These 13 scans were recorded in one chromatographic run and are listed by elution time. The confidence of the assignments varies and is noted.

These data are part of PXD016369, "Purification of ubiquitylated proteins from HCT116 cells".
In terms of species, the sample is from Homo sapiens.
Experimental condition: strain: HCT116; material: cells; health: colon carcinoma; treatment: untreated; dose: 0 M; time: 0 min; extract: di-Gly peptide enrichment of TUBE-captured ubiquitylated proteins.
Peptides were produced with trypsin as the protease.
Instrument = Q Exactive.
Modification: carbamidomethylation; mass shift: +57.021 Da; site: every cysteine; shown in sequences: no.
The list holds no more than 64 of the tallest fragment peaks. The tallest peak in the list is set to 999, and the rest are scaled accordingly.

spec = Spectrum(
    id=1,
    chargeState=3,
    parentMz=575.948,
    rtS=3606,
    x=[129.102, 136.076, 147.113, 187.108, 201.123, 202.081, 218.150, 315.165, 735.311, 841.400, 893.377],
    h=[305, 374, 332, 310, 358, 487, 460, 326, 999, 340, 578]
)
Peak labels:
m/z 147.113: y1
m/z 218.150: y2
m/z 735.311: y7
m/z 893.377: y9
m/z 201.123: b2
m/z 315.165: b3
m/z 129.102: y1-H2O
m/z 202.081: SN internal
m/z 136.076: immonium Y
Best candidate: LSNLYK(gg)SAADDSEAK
Match confidence: 0.90
Mods: a diglycine remnant of ubiquitin on K6
Bond coverage: 6 of 14
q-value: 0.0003
Source protein: Nucleoprotein TPR (TPR, P12270)
Precursor neutral mass: 1724.822 Da

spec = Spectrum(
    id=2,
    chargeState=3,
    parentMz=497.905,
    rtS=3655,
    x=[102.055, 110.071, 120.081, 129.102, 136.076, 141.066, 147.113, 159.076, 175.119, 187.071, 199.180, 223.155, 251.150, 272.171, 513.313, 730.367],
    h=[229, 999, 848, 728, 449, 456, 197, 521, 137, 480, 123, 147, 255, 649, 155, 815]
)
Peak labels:
m/z 175.119: y1
m/z 272.171: y2
m/z 513.313: y4
m/z 730.367: y6
m/z 187.071: b2
m/z 159.076: a2
m/z 102.055: immonium E
m/z 120.081: immonium F
Best candidate: GEEGFK(gg)GCLQPR
Match confidence: 0.90
Mods: a diglycine remnant of ubiquitin on K6
Bond coverage: 5 of 11
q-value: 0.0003
Source protein: PHD and RING finger domain-containing protein 1 (PHRF1, Q9P1Y6)
Precursor neutral mass: 1490.693 Da

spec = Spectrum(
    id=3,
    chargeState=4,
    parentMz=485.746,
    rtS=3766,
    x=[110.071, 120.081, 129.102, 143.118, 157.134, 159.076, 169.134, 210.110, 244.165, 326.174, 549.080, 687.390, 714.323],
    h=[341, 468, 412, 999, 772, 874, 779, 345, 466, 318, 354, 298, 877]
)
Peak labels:
m/z 714.323: y6
m/z 687.390: b5
m/z 129.102: y1-H2O
m/z 157.134: a2
m/z 326.174: PVE internal
m/z 110.071: immonium H
Best candidate: ALK(gg)M(ox)IVDPVEPHGEM(ox)K
Match confidence: 0.60
Not ruled out: another sequence or form - 0.40
Precursor neutral mass: 1938.955 Da

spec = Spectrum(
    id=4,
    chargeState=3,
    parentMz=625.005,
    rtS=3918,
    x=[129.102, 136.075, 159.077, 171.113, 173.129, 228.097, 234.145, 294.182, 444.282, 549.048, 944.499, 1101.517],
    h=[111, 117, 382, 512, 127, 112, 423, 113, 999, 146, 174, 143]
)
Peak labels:
m/z 234.145: y2
m/z 444.282: y4
m/z 944.499: y9
m/z 171.113: b2
m/z 129.102: y1-H2O
m/z 159.077: TG internal
Best candidate: LGSTVATGK(gg)NGDTLPLSK
Match confidence: 0.60
Not ruled out: another sequence or form - 0.40
Precursor neutral mass: 1871.993 Da

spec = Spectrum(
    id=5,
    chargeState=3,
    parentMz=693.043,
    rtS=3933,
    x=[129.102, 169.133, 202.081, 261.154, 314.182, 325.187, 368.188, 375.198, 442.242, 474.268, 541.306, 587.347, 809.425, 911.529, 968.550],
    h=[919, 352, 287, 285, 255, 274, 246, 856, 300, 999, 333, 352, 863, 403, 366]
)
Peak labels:
m/z 261.154: y2
m/z 375.198: y3
m/z 474.268: y4
m/z 587.347: y5
m/z 911.529: y8
m/z 968.550: y9
m/z 442.242: b3
m/z 541.306: b4
m/z 809.425: b8
m/z 129.102: y1-H2O
m/z 368.188: b7-NH3²⁺
m/z 202.081: NS internal
m/z 325.187: PVQ internal
Best candidate: K(gg)QAVGPGGVNSGPVQIVNNK
Match confidence: 0.90
Mods: a diglycine remnant of ubiquitin on K1
Bond coverage: 9 of 19
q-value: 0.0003
Source protein: Prostate tumor-overexpressed gene 1 protein (PTOV1, Q86YD1)
Precursor neutral mass: 2076.107 Da

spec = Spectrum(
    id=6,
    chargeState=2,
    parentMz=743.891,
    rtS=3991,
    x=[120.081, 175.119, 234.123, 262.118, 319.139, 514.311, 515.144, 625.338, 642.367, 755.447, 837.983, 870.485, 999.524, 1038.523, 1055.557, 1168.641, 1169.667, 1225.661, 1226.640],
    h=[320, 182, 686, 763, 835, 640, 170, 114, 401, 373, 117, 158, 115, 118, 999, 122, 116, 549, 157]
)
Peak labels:
m/z 175.119: y1
m/z 514.311: y3
m/z 642.367: y4
m/z 755.447: y5
m/z 870.485: y6
m/z 1055.557: y8
m/z 1168.641: y9
m/z 1225.661: y10
m/z 262.118: b2
m/z 319.139: b3
m/z 625.338: y4-NH3
m/z 1038.523: y8-NH3
m/z 234.123: a2
m/z 120.081: immonium F
Best candidate: NFGIGQDIQPK(gg)R
Match confidence: 0.99
Mods: a diglycine remnant of ubiquitin on K11
Bond coverage: 8 of 11
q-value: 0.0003
Source protein: Large ribosomal subunit protein eL8 (RPL7A, P62424)
Precursor neutral mass: 1485.767 Da

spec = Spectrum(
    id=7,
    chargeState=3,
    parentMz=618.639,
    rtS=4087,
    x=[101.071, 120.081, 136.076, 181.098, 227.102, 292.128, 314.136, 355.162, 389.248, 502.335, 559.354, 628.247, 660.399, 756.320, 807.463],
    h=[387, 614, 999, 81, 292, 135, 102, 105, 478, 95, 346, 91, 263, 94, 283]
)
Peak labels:
m/z 389.248: y2
m/z 502.335: y3
m/z 559.354: y4
m/z 660.399: y5
m/z 807.463: y6
m/z 355.162: b4
m/z 628.247: b7
m/z 756.320: b8
m/z 101.071: a2
m/z 227.102: PE internal
m/z 292.128: QY internal
m/z 120.081: immonium F
m/z 136.076: immonium Y
Best candidate: AGPESDAQYQFTGIK(gg)K
Match confidence: 0.95
Mods: a diglycine remnant of ubiquitin on K15
Bond coverage: 8 of 15
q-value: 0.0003
Source protein: ATP synthase F(0) complex subunit k, mitochondrial (ATP5MK, Q96IX5)
Precursor neutral mass: 1852.895 Da

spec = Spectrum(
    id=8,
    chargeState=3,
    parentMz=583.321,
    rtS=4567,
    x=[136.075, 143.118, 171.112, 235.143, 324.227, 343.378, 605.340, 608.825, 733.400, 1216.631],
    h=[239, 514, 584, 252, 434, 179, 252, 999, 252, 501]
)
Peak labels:
m/z 605.340: y5
m/z 733.400: y7
m/z 1216.631: y11
m/z 608.825: y11²⁺
m/z 171.112: b2
m/z 143.118: a2
m/z 136.075: immonium Y
Best candidate: VAVYVPGSK(gg)GAPSFVR
Match confidence: 0.90
Mods: a diglycine remnant of ubiquitin on K9
Bond coverage: 4 of 15
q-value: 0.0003
Source protein: Eukaryotic translation initiation factor 2A (EIF2A, Q9BY44)
Precursor neutral mass: 1746.941 Da

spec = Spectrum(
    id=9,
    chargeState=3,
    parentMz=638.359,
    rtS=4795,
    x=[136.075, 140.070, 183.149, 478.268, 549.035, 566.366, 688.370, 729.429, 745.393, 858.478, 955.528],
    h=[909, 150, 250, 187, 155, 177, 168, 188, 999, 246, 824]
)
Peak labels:
m/z 688.370: y6
m/z 745.393: y7
m/z 858.478: y8
m/z 955.528: y9
m/z 478.268: y9²⁺
m/z 566.366: PK(gg)LL internal
m/z 729.429: PK(gg)LLY internal
m/z 136.075: immonium Y
Best candidate: QTPK(gg)LLYPLGGQTNLR
Match confidence: 0.90
Mods: a diglycine remnant of ubiquitin on K4
Bond coverage: 4 of 15
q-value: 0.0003
Source protein: Nucleoporin NUP188 (NUP188, Q5SRE5)
Precursor neutral mass: 1912.055 Da

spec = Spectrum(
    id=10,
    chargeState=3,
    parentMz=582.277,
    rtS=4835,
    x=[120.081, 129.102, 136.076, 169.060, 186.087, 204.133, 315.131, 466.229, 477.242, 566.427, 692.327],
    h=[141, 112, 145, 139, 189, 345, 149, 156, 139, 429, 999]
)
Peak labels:
m/z 204.133: y2
m/z 466.229: y4
m/z 692.327: y6
m/z 186.087: b2
m/z 315.131: b3
m/z 129.102: y1-H2O
m/z 169.060: b2-NH3
m/z 477.242: SFK(gg) internal
m/z 120.081: immonium F
m/z 136.076: immonium Y
Best candidate: ANEYSFK(gg)VPEFDGK
Match confidence: 0.90
Mods: a diglycine remnant of ubiquitin on K7
Bond coverage: 5 of 13
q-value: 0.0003
Source protein: [Pyruvate dehydrogenase [acetyl-transferring]]-phosphatase 1, mitochondrial (PDP1, Q9P0J1)
Precursor neutral mass: 1743.809 Da

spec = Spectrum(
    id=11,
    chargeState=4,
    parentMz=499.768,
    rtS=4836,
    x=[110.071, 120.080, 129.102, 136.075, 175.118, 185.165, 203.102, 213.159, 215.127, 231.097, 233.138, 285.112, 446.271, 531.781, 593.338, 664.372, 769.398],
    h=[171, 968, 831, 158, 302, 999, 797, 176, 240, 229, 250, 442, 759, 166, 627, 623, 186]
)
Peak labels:
m/z 175.118: y1
m/z 446.271: y4
m/z 593.338: y5
m/z 664.372: y6
m/z 213.159: b2
m/z 215.127: y4-NH3²⁺
m/z 185.165: a2
m/z 203.102: TE-CO internal
m/z 231.097: TE internal
m/z 120.080: immonium F
Best candidate: VITEEEKNFK(gg)AFASLR
Match confidence: 0.60
Not ruled out: VITEEEK(gg)NFKAFASLR - 0.30
Positional isomers that this scan does not fully resolve.
Source protein: Large ribosomal subunit protein eL13 (RPL13, P26373)
Precursor neutral mass: 1995.043 Da

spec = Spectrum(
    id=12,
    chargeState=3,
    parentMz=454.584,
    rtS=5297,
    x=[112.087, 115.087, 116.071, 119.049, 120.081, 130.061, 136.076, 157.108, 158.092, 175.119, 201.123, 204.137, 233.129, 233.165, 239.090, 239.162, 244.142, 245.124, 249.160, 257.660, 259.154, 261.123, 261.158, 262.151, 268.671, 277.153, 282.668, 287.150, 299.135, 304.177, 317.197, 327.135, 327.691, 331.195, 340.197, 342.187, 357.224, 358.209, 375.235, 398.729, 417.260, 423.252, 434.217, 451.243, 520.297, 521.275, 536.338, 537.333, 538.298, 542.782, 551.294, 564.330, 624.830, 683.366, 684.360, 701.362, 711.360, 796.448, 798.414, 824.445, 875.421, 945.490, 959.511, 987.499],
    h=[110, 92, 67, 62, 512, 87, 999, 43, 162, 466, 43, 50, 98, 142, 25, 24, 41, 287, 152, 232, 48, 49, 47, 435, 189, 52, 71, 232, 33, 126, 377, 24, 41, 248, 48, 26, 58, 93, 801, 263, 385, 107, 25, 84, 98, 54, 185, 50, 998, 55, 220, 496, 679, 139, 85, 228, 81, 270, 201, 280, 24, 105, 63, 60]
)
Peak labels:
m/z 175.119: y1
m/z 262.151: y2
m/z 375.235: y3
m/z 538.298: y4
m/z 701.362: y5
m/z 798.414: y6
m/z 945.490: y7
m/z 551.294: y8²⁺
m/z 624.830: y9²⁺
m/z 261.158: b2
m/z 417.260: b3
m/z 564.330: b4
m/z 282.668: b4²⁺
m/z 331.195: b5²⁺
m/z 824.445: b6
m/z 987.499: b7
m/z 157.108: y1-H2O
m/z 158.092: y1-NH3
m/z 244.142: y2-H2O
m/z 245.124: y2-NH3
m/z 357.224: y3-H2O
m/z 358.209: y3-NH3
m/z 521.275: y4-NH3
m/z 542.782: y8-NH3²⁺
m/z 233.165: a2
m/z 796.448: a6
m/z 959.511: a7
m/z 201.123: LS internal
m/z 233.129: PY-CO internal
m/z 249.160: YL-CO internal
m/z 261.123: PY internal
m/z 277.153: YL internal
m/z 304.177: FR internal
m/z 327.135: YY internal
m/z 451.243: FRF internal
m/z 112.087: immonium R-NH3
m/z 120.081: immonium F
m/z 136.076: immonium Y
Best candidate: LFRFPYYLSR
Match confidence: 0.99
Mods: none
Bond coverage: 9 of 9
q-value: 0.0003
Source protein: Zinc finger protein 579 (ZNF579, Q8NAF0)
Precursor neutral mass: 1360.730 Da

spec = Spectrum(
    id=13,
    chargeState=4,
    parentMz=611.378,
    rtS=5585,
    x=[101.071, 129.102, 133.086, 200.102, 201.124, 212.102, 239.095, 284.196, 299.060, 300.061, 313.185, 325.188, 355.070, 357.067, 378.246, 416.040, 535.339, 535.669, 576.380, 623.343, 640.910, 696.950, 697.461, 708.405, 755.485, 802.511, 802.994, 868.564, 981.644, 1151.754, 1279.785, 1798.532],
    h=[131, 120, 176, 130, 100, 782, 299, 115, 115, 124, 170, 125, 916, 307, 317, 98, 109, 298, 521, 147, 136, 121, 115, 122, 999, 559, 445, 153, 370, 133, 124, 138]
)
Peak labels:
m/z 755.485: y6
m/z 378.246: y6²⁺
m/z 868.564: y7
m/z 640.910: y11²⁺
m/z 802.511: y14²⁺
m/z 313.185: y5-NH3²⁺
m/z 284.196: GLL internal
Best candidate: VPLAESK(gg)LLPAKRGLLEKPLR
Match confidence: 0.40
Not ruled out: VPLAESKLLPAK(gg)RGLLEKPLR - 0.20; another sequence or form - 0.40
Positional isomers that this scan does not fully resolve.
Precursor neutral mass: 2441.483 Da